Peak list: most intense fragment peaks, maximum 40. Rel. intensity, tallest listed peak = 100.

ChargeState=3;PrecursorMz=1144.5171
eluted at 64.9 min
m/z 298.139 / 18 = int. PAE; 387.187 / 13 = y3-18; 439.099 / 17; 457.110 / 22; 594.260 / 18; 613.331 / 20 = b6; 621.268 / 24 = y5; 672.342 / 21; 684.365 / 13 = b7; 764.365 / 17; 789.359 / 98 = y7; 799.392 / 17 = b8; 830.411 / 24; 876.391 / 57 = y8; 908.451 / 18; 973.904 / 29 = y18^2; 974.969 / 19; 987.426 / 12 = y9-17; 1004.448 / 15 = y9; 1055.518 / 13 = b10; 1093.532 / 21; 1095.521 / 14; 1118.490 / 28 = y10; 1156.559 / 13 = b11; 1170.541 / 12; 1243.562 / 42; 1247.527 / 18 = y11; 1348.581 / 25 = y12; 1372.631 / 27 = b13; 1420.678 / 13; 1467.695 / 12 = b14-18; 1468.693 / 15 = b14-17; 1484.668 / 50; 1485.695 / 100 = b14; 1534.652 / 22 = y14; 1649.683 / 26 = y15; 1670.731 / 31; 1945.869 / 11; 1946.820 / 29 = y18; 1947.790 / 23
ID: GKQAEVADQQTTDLPAEN(+0.98)GETENQSPASEEEK (0.95)
Modifications: deamidation on N18 | Calculated mass: 3430.5132 Da | Precursor error: +4.7 ppm | Source protein: High-mobility group nucleosome binding domain 1 (Hmgn1, Q5U1W8) | Protein positions: 60-91 | Order not fixed by the main ion series: G1-V6, T12-D13, P15-E17, G19-E20, P26-A27, S28-K32

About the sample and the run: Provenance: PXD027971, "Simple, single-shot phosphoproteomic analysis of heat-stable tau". The study's record names Macaca mulatta and Rattus norvegicus. Digestion was done with trypsin. Source instrument: Q Exactive.